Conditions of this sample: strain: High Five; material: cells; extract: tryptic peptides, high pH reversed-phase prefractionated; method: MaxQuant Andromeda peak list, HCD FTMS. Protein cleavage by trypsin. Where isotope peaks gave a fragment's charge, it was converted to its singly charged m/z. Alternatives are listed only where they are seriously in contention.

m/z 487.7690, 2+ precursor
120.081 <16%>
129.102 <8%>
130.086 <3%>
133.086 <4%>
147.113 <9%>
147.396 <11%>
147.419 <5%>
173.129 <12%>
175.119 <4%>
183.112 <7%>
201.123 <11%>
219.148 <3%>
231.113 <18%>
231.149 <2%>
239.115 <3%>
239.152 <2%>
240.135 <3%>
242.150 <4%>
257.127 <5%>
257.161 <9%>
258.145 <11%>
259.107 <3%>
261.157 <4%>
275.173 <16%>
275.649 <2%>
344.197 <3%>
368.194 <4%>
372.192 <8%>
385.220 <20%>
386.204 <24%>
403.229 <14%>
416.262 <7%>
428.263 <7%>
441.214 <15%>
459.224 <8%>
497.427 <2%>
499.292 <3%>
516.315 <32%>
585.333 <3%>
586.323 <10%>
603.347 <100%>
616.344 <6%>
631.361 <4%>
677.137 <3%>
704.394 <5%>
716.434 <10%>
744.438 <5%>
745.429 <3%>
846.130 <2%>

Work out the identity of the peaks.
  147.113 y1
  275.173 y2
  403.229 y3
  516.315 y4
  603.347 y5
  716.434 y6
  259.107 b2
  372.192 b3
  459.224 b4
  129.102 y1-H2O
  130.086 y1-NH3
  257.161 y2-H2O
  258.145 y2-NH3
  385.220 y3-H2O
  386.204 y3-NH3
  499.292 y4-NH3
  585.333 y5-H2O
  586.323 y5-NH3
  441.214 b4-H2O
  231.113 a2
  344.197 a3
  173.129 internal LS-CO
  183.112 internal LS-H2O
  201.123 internal LS
  242.150 internal LQ
  257.127 internal QQ
  120.081 immonium F

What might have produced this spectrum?
(pyro)-QFLSLQQK, 99%